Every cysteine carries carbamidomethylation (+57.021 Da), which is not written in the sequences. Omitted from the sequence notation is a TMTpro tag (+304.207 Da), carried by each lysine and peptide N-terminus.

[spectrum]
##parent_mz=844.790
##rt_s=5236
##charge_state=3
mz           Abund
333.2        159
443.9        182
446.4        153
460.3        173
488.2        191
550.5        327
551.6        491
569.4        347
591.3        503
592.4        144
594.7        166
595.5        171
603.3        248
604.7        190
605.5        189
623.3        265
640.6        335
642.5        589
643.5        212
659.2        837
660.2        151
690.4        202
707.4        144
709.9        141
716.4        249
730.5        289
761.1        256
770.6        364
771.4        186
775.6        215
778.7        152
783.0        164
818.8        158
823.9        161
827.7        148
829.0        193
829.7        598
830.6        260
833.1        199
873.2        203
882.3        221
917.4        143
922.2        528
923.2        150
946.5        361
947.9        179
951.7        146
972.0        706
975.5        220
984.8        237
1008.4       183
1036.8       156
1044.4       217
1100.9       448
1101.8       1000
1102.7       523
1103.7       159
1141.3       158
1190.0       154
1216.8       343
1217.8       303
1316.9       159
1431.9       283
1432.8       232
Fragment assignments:
y3	333.2
y4	446.4
y10++	551.6
b12++	623.3
y6	642.5
y6 13C	643.5
b13++	659.2
b14++	716.4
b5	730.5
y7	770.6
y7 13C	771.4
y17++	823.9
b6	829.7
b6 13C	830.6
b17-H2O++	873.2
b17++	882.3
b20++	1044.4
b21++	1100.9
y10	1101.8
y10 13C	1102.7
y11	1216.8
y11 13C	1217.8
b13	1316.9
b14	1431.9
b14 13C	1432.8
Putative peptide: ASPVAVGSSGAGADPSFQPVLSAR (fairly confident, 90%)
Mods: only the fixed ones | Formula: C104[13C]7H179N29[15N]2O36 | Matched intensity: 50% | Cleavages seen: 10 of 23 | Protein's organism: Homo sapiens

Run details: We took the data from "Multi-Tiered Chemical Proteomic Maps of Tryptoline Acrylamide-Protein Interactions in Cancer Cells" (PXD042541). Sampled organism(s): Homo sapiens. The sample: strain: Ramos; material: cells. Digestion enzyme: trypsin. Fragmentation type: CID. Fragments were measured at unit resolution, so match them within 0.5 m/z.